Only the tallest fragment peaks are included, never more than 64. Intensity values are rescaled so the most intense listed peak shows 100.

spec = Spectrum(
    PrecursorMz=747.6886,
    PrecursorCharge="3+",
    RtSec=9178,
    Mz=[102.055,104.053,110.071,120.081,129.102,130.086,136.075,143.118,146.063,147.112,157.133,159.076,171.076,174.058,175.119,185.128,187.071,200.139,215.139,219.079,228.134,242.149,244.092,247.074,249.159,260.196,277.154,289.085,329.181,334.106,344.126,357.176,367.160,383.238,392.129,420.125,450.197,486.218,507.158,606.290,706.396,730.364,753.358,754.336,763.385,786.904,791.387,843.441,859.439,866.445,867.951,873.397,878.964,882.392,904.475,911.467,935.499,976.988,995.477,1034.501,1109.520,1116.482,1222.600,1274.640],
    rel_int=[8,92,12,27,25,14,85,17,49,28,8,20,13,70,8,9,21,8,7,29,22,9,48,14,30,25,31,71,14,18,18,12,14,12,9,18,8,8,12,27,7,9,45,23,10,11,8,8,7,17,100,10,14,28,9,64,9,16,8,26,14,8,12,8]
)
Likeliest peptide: [Acetyl]-MDMSPLRPQNYLFGC[Carbamidomethyl]ELK
Reliability: almost certain, 99%
Molecular formula: C98H153N25O29S3
Monoisotopic mass: 2240.0428 Da
Precursor error: +0.5 ppm
Bond coverage: 10 of 17
Source protein: Nucleophosmin (NPM1, P06748)
Residues: 7-24
Taxon: Homo sapiens
Observed mass: 2240.044 Da
Residues the ladder does not order: P5-R7, P8-Y11, G14-E16
Fragment assignments:
102.055,imm. E
104.053,imm. M
120.081,imm. F
129.102,y1-H2O
130.086,y1-NH3
136.075,imm. Y
146.063,a1
147.112,y1
174.058,b1
219.079,internal-MS
247.074,internal-DM
249.159,internal-YL-CO
260.196,y2
277.154,internal-YL
289.085,b2
334.106,internal-DMS
392.129,a3
420.125,b3
507.158,b4
606.290,y5
706.396,internal-PLRPQN
753.358,y6
859.439,y14-NH3²⁺
866.445,y7
867.951,y14²⁺
873.397,b7
911.467,y15²⁺
976.988,y16²⁺
1034.501,y17²⁺

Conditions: Taxon: Homo sapiens. Spectra were acquired by HCD fragmentation.